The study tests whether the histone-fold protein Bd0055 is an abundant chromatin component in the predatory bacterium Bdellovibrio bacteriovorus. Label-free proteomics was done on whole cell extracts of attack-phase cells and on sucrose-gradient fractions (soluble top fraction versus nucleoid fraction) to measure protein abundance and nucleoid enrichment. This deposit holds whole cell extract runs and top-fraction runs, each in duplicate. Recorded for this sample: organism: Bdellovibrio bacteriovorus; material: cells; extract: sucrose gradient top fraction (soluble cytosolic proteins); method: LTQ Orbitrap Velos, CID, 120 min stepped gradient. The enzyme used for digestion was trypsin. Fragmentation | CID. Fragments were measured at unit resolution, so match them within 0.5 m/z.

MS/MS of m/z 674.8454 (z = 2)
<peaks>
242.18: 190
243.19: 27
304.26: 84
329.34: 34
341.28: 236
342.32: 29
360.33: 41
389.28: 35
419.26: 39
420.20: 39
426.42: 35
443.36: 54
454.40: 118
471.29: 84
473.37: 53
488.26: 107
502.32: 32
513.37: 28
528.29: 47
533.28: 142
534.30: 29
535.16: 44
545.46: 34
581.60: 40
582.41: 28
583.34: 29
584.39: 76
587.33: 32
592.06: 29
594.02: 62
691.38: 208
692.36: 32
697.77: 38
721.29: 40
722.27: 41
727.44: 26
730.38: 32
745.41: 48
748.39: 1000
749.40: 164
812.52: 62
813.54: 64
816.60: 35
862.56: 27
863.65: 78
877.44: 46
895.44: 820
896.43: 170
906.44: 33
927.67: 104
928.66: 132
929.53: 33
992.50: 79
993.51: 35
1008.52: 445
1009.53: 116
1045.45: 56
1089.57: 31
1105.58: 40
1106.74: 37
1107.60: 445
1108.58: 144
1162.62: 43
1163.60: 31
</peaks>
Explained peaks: b(2)+ 242.18 | y(2)+ 304.26 | b(3)+ 341.28 | y(3)+ 419.26 | a(4)+ 426.42 | b(4)+ 454.40 | y(4)+ 533.28 | y(4)+ M+1 534.30 | b(5)-H2O+ 583.34 | b(5)-NH3+ 584.39 | y(5)-NH3+ 587.33 | y(6)+ 691.38 | y(6)+ M+1 692.36 | b(7)-H2O+ 727.44 | y(7)-H2O+ 730.38 | b(7)+ 745.41 | y(7)+ 748.39 | y(7)+ M+1 749.40 | b(8)+ 816.60 | y(8)-H2O+ 877.44 | y(8)+ 895.44 | y(8)+ M+1 896.43 | y(9)+ 1008.52 | y(9)+ M+1 1009.53 | y(10)-H2O+ 1089.57 | y(10)+ 1107.60 | y(10)+ M+1 1108.58
First choice: IQVLFGSANDER
How sure: confident
Modifications: none
Monoisotopic mass: 1347.6783 Da
Precursor error: -1.5 ppm
Matched intensity: 72%
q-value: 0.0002
Species: Bdellovibrio bacteriovorus
Residues the ladder does not order: I1-Q2, E11-R12